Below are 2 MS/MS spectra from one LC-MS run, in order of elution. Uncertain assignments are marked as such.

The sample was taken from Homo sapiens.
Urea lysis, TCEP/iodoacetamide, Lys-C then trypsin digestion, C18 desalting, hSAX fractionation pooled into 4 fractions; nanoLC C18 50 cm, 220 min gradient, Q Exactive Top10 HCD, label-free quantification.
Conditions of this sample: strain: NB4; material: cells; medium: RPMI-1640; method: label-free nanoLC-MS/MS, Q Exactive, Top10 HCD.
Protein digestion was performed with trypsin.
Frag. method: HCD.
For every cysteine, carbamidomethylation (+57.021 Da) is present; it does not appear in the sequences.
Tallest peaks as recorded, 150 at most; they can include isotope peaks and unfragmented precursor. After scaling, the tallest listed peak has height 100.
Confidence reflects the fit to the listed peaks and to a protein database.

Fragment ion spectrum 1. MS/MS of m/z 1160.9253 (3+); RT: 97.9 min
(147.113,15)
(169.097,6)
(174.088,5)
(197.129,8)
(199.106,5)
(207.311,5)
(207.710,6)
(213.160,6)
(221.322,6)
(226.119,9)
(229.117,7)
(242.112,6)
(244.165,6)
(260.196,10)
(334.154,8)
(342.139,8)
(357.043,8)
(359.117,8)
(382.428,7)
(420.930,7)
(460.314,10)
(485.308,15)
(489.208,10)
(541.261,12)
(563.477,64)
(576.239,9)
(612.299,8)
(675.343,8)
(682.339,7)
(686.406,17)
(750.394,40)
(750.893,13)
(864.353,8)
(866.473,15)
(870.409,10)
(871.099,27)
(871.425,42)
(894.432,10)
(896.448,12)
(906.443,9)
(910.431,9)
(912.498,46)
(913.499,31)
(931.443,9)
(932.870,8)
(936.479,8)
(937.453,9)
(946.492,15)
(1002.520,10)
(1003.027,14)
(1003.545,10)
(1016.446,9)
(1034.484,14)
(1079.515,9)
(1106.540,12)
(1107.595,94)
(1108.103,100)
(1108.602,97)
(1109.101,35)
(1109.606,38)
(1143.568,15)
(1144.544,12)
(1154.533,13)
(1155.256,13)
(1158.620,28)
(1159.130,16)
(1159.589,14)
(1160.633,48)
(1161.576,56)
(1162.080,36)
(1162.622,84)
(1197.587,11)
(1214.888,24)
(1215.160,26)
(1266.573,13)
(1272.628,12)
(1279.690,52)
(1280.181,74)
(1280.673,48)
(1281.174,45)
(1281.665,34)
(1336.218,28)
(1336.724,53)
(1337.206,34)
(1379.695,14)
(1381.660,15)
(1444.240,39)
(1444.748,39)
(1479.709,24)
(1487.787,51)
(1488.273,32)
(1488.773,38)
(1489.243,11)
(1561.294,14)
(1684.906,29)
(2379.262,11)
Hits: {"NSGTFSSQIENTPILCPFHLQ(+0.98)PVPEPETVLK": 0.50, "NSGTFSSQIENTPILCPFHLQPVPEPETVLK selected as M+1": 0.35, "NSGTFSSQ(+0.98)IENTPILCPFHLQPVPEPETVLK": 0.05}
Identified fragments for the leading candidate:
147.11: y1
174.09: a2
260.20: y2
342.14: b4-H2O
460.31: y4
489.21: b5-H2O
576.24: b6-H2O
686.41: y6
866.47: y15^2
912.50: y8
913.50: y8+i
946.49: y16^2
1003.03: y17^2
1155.26: prec-NH3^3
1158.62: y20^2
1159.13: y20^2+i
1266.57: b12
1336.72: y23^2
1444.24: y25^2
1444.75: y25^2+i
1487.79: y13
1561.29: y27^2

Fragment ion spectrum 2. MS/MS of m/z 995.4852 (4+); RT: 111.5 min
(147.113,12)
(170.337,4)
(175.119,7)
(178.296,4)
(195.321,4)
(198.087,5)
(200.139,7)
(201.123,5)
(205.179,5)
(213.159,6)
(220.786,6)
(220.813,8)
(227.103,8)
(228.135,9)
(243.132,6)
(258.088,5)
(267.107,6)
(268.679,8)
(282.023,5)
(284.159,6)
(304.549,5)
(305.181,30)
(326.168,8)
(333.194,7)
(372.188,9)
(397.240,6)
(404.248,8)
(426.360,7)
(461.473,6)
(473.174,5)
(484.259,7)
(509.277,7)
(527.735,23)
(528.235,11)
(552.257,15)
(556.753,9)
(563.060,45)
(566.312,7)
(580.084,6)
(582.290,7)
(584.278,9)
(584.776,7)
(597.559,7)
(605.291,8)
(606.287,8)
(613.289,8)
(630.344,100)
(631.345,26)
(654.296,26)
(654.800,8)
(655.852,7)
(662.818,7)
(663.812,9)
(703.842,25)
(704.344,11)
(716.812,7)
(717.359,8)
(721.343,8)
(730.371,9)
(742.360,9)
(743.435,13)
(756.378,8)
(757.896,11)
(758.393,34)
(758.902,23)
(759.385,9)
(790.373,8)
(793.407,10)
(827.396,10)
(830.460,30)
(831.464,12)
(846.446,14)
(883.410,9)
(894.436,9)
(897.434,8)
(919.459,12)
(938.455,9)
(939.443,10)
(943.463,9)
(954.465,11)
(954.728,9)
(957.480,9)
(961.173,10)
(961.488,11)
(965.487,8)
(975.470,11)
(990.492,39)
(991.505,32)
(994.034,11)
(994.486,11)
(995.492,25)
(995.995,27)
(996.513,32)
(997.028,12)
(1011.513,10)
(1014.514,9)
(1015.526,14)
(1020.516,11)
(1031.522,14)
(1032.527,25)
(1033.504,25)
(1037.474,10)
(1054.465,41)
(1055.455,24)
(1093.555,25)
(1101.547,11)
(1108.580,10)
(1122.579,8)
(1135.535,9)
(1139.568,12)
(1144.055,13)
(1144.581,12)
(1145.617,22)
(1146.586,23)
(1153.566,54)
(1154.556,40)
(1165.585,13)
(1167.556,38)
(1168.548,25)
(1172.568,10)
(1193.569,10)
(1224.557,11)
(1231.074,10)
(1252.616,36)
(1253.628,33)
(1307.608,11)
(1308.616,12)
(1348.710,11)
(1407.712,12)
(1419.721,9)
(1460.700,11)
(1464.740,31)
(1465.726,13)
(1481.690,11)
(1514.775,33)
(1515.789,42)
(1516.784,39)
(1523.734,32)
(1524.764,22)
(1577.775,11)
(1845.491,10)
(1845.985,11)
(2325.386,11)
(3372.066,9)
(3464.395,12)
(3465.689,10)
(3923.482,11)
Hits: {"HEWVTTENGIGTVGISNFAQEALGDVVYCSLPEVGTK selected as M+1": 0.75, "HEWVTTENGIGTVGISN(+0.98)FAQEALGDVVYCSLPEVGTK": 0.10, "HEWVTTENGIGTVGISNFAQ(+0.98)EALGDVVYCSLPEVGTK": 0.05}
Identified fragments for the leading candidate:
147.11: y1
228.14: int. GIG
267.11: b2
305.18: y3
372.19: int. GISN
404.25: y4
527.74: b9^2
528.24: b9^2+i
552.26: b4
584.28: b10^2
584.78: b10^2+i
630.34: y6
631.35: y6+i
654.30: b12-H2O^2
654.80: b12-H2O^2+i
703.84: b13-H2O^2
704.34: b13-H2O^2+i
743.44: y7
830.46: y8
831.46: y8+i
883.41: b7
990.49: y9
1054.47: b9
1135.54: y10-H2O
1153.57: y10
1167.56: b10
1224.56: b11
1252.62: y11
1253.63: y11+i
1307.61: b12-H2O
1308.62: b12-H2O+i
1481.69: b14
1523.73: y14
1577.78: b15-NH3